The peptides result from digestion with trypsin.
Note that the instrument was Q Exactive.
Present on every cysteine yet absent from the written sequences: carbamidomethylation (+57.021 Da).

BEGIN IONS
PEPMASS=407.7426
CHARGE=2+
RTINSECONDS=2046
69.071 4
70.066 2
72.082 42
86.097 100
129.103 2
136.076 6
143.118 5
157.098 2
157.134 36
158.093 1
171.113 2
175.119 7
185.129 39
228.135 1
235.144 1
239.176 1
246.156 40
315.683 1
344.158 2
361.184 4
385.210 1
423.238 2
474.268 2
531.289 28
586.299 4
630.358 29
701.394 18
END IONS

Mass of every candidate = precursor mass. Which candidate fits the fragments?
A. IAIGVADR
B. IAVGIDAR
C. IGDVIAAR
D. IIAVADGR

The answer is B. Matched b and y ions per candidate: 6 for A, 9 for B, 5 for C and 2 for D.

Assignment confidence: firm, 99%
Ion assignments: 72.082 [Imm-V]; 86.097 [Imm-L/I]; 129.103 [internal VG-CO]; 143.118 [internal AV-CO]; 157.098 [internal VG]; 157.134 [a2]; 158.093 [y1-NH3]; 171.113 [internal AV]; 175.119 [y1]; 185.129 [b2]; 228.135 [internal AVG]; 246.156 [y2]; 315.683 [y6²⁺]; 344.158 [y3-NH3]; 361.184 [y3]; 385.210 [internal VGID]; 474.268 [y4]; 531.289 [y5]; 630.358 [y6]; 701.394 [y7]